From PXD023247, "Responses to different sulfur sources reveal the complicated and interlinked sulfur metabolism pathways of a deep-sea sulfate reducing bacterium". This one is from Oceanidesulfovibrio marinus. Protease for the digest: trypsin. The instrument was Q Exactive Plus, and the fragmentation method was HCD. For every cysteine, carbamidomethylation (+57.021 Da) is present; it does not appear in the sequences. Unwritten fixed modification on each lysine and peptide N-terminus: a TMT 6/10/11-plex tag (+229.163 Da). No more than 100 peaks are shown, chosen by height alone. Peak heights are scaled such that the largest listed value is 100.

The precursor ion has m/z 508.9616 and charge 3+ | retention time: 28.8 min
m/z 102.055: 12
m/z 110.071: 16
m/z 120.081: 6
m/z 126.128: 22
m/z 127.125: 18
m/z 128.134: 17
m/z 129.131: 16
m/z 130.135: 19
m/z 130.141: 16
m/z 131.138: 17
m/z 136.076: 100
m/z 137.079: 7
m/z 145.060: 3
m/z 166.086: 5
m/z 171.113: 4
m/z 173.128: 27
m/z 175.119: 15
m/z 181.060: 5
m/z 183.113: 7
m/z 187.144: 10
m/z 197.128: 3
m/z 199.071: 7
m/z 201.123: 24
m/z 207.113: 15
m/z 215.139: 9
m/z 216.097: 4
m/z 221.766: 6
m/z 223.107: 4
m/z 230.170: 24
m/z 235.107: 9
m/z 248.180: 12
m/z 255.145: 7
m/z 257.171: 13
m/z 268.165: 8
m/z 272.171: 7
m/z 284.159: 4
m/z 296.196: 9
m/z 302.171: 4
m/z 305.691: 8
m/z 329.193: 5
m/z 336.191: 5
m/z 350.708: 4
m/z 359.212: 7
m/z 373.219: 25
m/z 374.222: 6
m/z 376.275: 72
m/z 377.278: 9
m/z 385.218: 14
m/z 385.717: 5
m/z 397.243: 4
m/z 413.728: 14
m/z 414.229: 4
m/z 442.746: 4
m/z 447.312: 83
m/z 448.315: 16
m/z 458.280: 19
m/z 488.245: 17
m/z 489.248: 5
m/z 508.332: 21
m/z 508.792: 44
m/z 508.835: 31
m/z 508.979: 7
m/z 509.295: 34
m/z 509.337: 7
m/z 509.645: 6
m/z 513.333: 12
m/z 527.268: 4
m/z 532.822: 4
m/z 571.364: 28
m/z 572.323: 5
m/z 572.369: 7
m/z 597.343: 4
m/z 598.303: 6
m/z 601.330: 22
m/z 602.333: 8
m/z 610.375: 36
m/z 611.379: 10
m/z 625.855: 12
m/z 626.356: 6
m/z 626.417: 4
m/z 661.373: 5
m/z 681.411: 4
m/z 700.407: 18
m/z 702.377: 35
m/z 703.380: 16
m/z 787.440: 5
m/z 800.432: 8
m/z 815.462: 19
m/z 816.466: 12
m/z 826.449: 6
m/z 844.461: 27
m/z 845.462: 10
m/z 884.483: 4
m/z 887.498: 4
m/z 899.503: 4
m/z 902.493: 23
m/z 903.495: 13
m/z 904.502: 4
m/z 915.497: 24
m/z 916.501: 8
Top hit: EVLESGAYAK (99%)
Modifications: only the fixed ones
Molecular formula: C63[13C]8H115N13[15N]2O21
Share of listed intensity explained: 51%
Ion assignments:
imm Y 136.076
y(2) 447.312
y(1) 376.275
y(3) 610.375
b(3) 571.364
b(6) 844.461
tag ion 230.170
b(7) 915.497
reporter ion 126.128
reporter ion 130.135
b(2) 458.280
reporter ion 127.125
b(4) 700.407
reporter ion 128.134
reporter ion 131.138
reporter ion 130.141
y(2) M+1 448.315
reporter ion 129.131
AY-CO internal 207.113
imm E 102.055
a(6) 816.466
y(3) M+1 611.379
b(6) M+1 845.462
y(1) M+1 377.278
AY internal 235.107
b(7) M+1 916.501
y(3)^2 305.691
imm Y M+1 137.079
b(1) 359.212
b(3) M+1 572.369
b(6)-H2O 826.449
b(5) 787.440
y(4) 681.411
a(7) 887.498
SGA internal 216.097
SG internal 145.060
Probable co-eluting peptide: VQDVEVIHK (3+), giving y(2) 513.333, b(3) 572.323, y(3) 626.417, b(5) 800.432, b(6) 899.503